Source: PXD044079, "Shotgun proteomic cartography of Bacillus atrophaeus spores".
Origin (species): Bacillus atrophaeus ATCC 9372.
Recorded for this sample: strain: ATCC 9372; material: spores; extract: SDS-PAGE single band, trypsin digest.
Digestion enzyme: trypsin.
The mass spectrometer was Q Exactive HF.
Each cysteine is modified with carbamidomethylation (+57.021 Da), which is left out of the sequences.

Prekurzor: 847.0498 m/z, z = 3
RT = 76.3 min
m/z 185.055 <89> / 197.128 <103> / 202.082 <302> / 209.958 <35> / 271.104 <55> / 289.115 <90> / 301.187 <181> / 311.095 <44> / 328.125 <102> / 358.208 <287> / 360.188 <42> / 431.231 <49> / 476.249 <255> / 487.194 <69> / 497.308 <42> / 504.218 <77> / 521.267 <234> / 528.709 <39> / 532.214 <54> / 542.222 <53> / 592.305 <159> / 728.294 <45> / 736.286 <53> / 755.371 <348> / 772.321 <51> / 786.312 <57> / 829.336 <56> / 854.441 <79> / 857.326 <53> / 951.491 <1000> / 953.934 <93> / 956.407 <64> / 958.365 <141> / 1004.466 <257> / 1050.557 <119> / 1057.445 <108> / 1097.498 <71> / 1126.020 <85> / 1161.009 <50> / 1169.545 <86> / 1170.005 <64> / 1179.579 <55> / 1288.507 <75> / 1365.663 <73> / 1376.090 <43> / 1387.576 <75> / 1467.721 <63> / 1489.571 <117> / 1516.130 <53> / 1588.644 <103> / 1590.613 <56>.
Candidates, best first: {"SNSGWTSTDHTGEEVPVYAYGPGK": 0.99}
Mass error: -0.9 ppm; Explained intensity: 79%; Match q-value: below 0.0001; Source protein: Alkaline phosphatase 4 (BATR1942_02305, A0ABM5LUH3); Location: 411-434; Organism: Bacillus atrophaeus; Neutral mass: 2538.128 Da
Peak assignments:
m/z 185.055 <89> <b2-17> / 197.128 <103> <int. VP> / 202.082 <302> <b2> / 209.958 <35> <?> / 271.104 <55> <b3-18> / 289.115 <90> <b3> / 301.187 <181> <y3> / 311.095 <44> <?> / 328.125 <102> <b4-18> / 358.208 <287> <y4> / 360.188 <42> <int. PVY> / 431.231 <49> <int. PVYA> / 476.249 <255> <y9^2+> / 487.194 <69> <?> / 497.308 <42> <?> / 504.218 <77> <a5> / 521.267 <234> <y5> / 528.709 <39> <b10-17^2+> / 532.214 <54> <b5> / 542.222 <53> <?> / 592.305 <159> <y6> / 728.294 <45> <?> / 736.286 <53> <b14-18^2+> / 755.371 <348> <y7> / 772.321 <51> <?> / 786.312 <57> <b15-17^2+> / 829.336 <56> <?> / 854.441 <79> <y8> / 857.326 <53> <?> / 951.491 <1000> <y9> / 953.934 <93> <y18^2+> / 956.407 <64> <?> / 958.365 <141> <?> / 1004.466 <257> <y19^2+> / 1050.557 <119> <y10> / 1057.445 <108> <?> / 1097.498 <71> <y20^2+> / 1126.020 <85> <y21^2+> / 1161.009 <50> <y22-17^2+> / 1169.545 <86> <y22^2+> / 1170.005 <64> <?> / 1179.579 <55> <?> / 1288.507 <75> <?> / 1365.663 <73> <y13> / 1376.090 <43> <?> / 1387.576 <75> <?> / 1467.721 <63> <?> / 1489.571 <117> <b14> / 1516.130 <53> <?> / 1588.644 <103> <b15> / 1590.613 <56> <?>.